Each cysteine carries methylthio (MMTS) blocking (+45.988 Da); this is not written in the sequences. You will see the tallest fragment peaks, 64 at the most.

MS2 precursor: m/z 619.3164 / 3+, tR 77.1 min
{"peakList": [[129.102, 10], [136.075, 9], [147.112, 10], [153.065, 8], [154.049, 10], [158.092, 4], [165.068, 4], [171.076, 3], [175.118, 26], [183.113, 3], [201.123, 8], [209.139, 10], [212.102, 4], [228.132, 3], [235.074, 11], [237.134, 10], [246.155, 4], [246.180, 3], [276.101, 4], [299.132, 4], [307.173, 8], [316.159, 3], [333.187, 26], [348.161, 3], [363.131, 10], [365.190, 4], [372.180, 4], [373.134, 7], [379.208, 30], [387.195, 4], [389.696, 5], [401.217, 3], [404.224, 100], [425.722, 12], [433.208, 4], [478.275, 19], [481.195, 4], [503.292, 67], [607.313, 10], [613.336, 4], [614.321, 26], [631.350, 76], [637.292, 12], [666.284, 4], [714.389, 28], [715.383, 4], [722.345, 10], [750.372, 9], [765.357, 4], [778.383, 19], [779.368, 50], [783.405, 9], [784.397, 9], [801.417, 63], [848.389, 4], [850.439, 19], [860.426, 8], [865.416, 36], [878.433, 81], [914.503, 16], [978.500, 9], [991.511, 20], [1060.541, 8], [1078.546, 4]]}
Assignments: 158.09 = y1-NH3, 175.12 = y1, 183.11 = internal LS-H2O, 201.12 = internal LS, 209.14 = internal HV-CO, 228.13 = internal QV, 235.07 = internal SM(ox), 237.13 = internal HV, 246.16 = y2, 276.10 = internal M(ox)Q, 307.17 = y6-H2O^2, 316.16 = y3-NH3, 333.19 = y3, 363.13 = internal SM(ox)Q, 365.19 = internal QHV, 379.21 = b3, 387.20 = y4-NH3, 389.70 = y7^2, 404.22 = y4, 433.21 = y8^2, 478.28 = b4, 503.29 = y5, 607.31 = b5, 613.34 = y6-H2O, 614.32 = y6-NH3, 631.35 = y6, 714.39 = y7-CH4SO, 722.35 = b6, 778.38 = y7, 779.37 = b7, 801.42 = y8-CH4SO, 848.39 = y8-NH3, 850.44 = a8, 860.43 = b8-H2O, 865.42 = y8, 878.43 = b8, 914.50 = y9-CH4SO, 978.50 = y9, 991.51 = b9, 1060.54 = b10-H2O, 1078.55 = b10
Top candidate: LQHVEDGVLSM(ox)QVASAR (almost certain, 99%)
Modifications: oxidation on M11
Formula: C77H130N24O27S
Monoisotopic mass: 1854.9258 Da
Mass error: +0.8 ppm
Intensity explained: 85%
Source protein: Cytoskeleton-associated protein 4 (CKAP4, Q07065)
Location: 413-429
Neutral mass: 1854.927 Da

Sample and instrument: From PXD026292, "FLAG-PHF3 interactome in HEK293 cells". The sample under study is from Homo sapiens. The sample: strain: HEK293T; material: cells (anti-FLAG immunoprecipitate); treatment: empty vector control; time: 48 h after transfection; extract: glycine eluate, trypsin digest. The digestion used trypsin. The fragmentation method was HCD, and the measurements were made on Q Exactive.